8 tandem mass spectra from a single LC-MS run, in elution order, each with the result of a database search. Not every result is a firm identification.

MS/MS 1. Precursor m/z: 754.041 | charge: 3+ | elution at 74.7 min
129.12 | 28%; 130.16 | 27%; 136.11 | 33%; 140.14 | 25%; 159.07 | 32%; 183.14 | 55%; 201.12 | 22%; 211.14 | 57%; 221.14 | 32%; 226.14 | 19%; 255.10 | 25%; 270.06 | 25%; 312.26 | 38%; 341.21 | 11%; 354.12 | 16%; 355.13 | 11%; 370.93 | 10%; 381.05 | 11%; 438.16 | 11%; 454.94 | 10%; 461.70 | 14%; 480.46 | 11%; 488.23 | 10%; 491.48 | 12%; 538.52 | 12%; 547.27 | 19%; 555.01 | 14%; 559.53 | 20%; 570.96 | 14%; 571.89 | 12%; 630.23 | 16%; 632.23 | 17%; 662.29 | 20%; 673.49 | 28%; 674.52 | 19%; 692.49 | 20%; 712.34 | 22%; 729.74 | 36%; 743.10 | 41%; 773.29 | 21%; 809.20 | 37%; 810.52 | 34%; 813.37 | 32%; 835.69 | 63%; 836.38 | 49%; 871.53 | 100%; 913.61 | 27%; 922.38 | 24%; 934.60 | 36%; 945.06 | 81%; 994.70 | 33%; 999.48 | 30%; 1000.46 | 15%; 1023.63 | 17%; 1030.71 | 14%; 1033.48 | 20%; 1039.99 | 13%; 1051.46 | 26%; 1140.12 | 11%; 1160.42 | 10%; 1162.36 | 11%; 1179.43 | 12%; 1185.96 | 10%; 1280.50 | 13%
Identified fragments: y12^2+ (673.49) | y13^2+ (729.74) | y15^2+ (835.69) | y17^2+ (945.06) | y18^2+ (994.70) | b18^2+ (922.38) | b3-H2O (255.10) | b4-H2O (354.12) | y16^2+ or b17^2+ (871.53)
Candidate: NGTVM[Oxidation]APDLPEMLDLAGTRSR
Posterior probability: 0.90
Modifications: oxidation on M5; Explained intensity: 25%

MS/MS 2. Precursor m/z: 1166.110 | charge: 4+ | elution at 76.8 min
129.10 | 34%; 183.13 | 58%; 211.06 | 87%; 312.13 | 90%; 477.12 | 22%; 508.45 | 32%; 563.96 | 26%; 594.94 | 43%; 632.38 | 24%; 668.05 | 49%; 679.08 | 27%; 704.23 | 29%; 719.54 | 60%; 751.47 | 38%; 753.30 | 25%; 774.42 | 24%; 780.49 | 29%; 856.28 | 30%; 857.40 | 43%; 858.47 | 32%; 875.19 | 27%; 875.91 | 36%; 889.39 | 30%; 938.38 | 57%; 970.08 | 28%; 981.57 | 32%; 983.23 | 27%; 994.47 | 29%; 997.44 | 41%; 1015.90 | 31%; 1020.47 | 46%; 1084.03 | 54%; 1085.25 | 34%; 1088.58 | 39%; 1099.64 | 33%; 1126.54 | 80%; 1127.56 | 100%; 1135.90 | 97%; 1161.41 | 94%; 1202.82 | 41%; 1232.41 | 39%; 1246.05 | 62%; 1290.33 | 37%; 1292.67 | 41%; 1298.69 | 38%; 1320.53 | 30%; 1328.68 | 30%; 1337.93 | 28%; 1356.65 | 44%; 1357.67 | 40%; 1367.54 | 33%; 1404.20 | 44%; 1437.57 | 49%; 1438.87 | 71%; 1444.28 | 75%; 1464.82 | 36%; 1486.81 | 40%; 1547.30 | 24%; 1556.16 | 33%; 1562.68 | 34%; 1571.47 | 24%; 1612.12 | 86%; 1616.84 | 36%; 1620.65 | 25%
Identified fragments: none
Candidate: no peptide assigned

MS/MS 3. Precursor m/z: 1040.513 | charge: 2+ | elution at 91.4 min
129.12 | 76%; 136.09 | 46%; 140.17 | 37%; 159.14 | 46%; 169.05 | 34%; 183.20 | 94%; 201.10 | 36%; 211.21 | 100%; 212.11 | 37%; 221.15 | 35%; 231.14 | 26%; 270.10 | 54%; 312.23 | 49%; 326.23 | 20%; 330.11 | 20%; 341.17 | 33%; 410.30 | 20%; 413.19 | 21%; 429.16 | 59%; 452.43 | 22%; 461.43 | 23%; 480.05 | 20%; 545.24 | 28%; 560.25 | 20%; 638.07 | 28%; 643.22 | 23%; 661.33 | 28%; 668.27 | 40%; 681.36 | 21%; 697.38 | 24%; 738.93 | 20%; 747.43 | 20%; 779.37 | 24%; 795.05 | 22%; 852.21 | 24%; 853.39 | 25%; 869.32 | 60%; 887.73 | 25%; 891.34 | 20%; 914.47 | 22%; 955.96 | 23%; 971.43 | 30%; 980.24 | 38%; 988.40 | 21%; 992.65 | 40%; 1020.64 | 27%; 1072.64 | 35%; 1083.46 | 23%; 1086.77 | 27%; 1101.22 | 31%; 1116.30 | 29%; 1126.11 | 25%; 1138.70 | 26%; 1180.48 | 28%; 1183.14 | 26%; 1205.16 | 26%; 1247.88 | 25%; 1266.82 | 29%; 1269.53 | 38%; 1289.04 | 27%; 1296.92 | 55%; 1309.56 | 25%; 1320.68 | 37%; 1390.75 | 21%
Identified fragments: none
Candidate: no confident match

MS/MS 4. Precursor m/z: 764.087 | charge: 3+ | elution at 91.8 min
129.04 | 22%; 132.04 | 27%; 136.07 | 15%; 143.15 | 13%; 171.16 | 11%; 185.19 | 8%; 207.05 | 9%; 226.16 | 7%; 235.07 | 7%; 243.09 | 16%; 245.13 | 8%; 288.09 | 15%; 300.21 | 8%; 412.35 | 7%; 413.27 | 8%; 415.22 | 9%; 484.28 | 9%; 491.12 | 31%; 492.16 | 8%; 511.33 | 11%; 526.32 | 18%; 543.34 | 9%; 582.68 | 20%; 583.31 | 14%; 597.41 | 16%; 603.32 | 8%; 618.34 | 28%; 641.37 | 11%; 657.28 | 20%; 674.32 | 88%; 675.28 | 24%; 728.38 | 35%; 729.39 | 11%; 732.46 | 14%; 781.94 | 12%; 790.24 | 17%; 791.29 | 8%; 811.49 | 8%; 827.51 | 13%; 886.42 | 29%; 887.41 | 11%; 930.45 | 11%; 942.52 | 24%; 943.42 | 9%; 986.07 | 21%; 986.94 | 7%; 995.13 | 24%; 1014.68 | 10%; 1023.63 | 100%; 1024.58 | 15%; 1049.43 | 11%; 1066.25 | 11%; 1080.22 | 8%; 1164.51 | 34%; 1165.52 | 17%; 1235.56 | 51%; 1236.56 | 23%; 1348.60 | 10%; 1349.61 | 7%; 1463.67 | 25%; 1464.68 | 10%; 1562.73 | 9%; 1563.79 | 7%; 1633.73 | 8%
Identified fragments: y1 (132.04) | y2 (245.13) | y4 (415.22) | y5 (543.34) | y7 (728.38) | y8 (827.51) | y9 (942.52) | b2 (235.07) | b5 (603.32) | b6 (674.32) | b8 (886.42) | b9 (1049.43) | b10 (1164.51) | b10^2+ (582.68) | b11 (1235.56) | b11^2+ (618.34) | b12 (1348.60) | b13 (1463.67) | b13^2+ (732.46) | b14 (1562.73) | b14^2+ (781.94) | b15 (1633.73) | b18^2+ (995.13) | b19^2+ (1023.63) | b20^2+ (1080.22) | y5-NH3 (526.32) | b18-H2O^2+ (986.07) | b19-H2O^2+ (1014.68) | a2 (207.05) | y6 or b6-NH3 (657.28) | immonium Y (136.07) | b6 iso1 (675.28) | y7 iso1 (729.39) | b8 iso1 (887.41) | y9 iso1 (943.42) | b10 iso1 (1165.52) | b11 iso1 (1236.56) | b12 iso1 (1349.61) | b13 iso1 (1464.68) | b14 iso1 (1563.79)
Candidate: AYVRLAPDYDALDVANKIGII
Posterior probability: 0.99
Modifications: none; Explained intensity: 74%

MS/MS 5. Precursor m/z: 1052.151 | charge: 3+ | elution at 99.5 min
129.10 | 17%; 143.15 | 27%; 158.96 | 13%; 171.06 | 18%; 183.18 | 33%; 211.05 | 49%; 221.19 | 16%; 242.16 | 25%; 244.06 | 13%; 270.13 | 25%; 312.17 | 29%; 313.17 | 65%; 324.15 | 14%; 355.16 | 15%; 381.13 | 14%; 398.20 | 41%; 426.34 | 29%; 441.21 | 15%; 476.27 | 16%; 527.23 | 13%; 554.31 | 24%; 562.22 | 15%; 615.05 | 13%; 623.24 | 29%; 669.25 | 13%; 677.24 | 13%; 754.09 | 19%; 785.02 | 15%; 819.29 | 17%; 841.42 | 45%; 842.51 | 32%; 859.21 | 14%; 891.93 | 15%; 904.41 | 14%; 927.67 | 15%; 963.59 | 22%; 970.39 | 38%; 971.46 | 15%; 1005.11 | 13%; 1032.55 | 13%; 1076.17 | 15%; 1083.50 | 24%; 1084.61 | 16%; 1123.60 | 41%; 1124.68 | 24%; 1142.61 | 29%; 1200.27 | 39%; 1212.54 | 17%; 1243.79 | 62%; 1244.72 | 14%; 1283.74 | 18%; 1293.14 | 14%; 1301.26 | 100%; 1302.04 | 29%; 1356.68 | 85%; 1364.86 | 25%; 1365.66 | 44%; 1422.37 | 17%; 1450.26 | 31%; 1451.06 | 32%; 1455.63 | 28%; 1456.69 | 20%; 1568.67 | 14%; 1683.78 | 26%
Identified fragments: y4 (476.27) | y5 (623.24) | y5^2+ (312.17) | y7 (841.42) | y8 (970.39) | y9 (1083.50) | y12 (1455.63) | y13 (1568.67) | y14 (1683.78) | y14^3+ (562.22) | y15^2+ (891.93) | y16^2+ (927.67) | y20^2+ (1142.61) | y21^2+ (1200.27) | y22^2+ (1243.79) | y23^2+ (1301.26) | y26^2+ (1450.26) | y27^3+ (1005.11) | b2 (143.15) | b4 (313.17) | b5 (426.34) | b6 (554.31) | b7 (669.25) | y19-H2O^2+ (1076.17) | b12-H2O (1212.54) | b16-H2O^2+ or y13^2+ (785.02) | y8 iso1 (971.46) | y9 iso1 (1084.61) | y12 iso1 (1456.69)
Candidate: AALGLQDSDDEDAAVDIDEQIESMFNSKK
Posterior probability: 0.99
Modifications: none; Explained intensity: 50%

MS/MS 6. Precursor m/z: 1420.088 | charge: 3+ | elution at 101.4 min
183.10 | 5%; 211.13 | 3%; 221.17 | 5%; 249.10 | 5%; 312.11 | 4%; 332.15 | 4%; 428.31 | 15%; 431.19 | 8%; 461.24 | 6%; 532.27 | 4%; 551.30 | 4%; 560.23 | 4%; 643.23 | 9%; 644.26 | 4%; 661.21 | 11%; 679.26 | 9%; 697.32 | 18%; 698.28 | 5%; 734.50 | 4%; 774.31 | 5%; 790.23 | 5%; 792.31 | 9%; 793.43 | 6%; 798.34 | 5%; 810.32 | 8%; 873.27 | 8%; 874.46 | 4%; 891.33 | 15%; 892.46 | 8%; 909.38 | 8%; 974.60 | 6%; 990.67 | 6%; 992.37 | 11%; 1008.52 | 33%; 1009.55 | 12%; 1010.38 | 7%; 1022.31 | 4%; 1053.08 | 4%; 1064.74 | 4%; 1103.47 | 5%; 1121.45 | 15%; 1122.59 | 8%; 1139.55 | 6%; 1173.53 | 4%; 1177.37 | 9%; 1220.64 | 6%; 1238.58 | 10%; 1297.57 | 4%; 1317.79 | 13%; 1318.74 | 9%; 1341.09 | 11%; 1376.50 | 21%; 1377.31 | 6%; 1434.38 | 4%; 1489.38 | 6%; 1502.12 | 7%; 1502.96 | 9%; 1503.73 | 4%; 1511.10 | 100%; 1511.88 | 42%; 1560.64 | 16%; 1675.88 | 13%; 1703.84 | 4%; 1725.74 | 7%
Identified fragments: none
Candidate: unassigned

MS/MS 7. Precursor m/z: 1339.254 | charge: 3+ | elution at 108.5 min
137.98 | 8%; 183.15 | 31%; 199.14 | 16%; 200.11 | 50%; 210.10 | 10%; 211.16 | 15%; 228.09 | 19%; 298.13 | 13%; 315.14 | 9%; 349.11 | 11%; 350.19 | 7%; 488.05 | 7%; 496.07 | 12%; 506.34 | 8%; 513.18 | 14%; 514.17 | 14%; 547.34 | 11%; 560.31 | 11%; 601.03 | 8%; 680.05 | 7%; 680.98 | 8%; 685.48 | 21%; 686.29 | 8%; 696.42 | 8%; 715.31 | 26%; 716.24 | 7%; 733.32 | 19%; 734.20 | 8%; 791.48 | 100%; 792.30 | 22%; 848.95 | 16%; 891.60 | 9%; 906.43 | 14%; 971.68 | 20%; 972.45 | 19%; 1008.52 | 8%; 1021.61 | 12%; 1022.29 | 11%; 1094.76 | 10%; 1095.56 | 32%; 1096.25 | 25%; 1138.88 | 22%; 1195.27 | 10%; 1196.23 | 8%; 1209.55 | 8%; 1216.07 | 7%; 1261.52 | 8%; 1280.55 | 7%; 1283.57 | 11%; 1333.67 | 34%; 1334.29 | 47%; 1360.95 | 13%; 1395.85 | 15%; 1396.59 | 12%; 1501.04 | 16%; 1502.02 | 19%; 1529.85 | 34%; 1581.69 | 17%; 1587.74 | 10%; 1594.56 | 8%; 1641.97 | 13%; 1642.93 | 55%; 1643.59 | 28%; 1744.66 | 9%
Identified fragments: y4 (560.31) | y7 (891.60) | y9^2+ (547.34) | y11^2+ (685.48) | y13 (1581.69) | y13^2+ (791.48) | y14^2+ (848.95) | y15^2+ (906.43) | y17^2+ (1021.61) | y19^2+ (1138.88) | y20^2+ (1195.27) | y24^2+ (1395.85) | y26^2+ (1501.04) | b2 (228.09) | b3 (315.14) | b7 (733.32) | b2-H2O (210.10) | b2-NH3 (211.16) | b3-NH3 (298.13) | b5-H2O (513.18) | b5-NH3 (514.17) | b7-H2O (715.31) | b13-NH3 (1280.55) | a2 (200.11) | prec-H2O^3+ (1333.67) | b7 iso1 (734.20)
Candidate: QVSSESDPEGPIAAQMLSFVMDDPDFESDESDTQRR
Posterior probability: 0.90
Modifications: none; Explained intensity: 47%

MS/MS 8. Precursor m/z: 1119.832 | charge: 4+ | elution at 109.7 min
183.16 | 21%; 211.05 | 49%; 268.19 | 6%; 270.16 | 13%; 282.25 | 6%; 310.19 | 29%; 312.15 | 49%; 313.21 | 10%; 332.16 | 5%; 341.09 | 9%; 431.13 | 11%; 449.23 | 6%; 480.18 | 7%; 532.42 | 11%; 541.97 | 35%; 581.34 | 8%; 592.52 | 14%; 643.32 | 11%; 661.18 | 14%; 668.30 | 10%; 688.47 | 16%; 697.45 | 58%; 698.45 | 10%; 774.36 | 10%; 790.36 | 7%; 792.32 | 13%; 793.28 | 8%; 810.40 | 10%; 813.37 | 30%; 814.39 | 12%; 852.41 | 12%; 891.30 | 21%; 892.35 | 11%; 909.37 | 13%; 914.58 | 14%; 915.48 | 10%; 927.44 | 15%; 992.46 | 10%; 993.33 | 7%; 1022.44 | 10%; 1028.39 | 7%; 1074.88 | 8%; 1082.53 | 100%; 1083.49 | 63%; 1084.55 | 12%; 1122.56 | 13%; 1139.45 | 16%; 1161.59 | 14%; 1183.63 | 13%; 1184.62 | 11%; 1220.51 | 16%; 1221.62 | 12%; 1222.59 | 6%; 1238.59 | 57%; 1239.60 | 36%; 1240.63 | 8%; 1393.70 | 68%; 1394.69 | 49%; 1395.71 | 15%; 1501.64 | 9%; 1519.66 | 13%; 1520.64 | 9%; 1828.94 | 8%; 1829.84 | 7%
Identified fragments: none
Candidate: no confident match

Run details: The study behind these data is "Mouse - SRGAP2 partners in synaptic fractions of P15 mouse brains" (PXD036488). The sample was taken from Mus musculus. Recorded for this sample: strain: Swiss; material: brain synaptic membrane fraction; time: postnatal day 15; extract: co-immunoprecipitation, on-bead tryptic digest. The sample was digested using trypsin. Mass spectrometer: Orbitrap Fusion. Fragmentation method: HCD. MS2 resolution: low (0.5 m/z tolerance).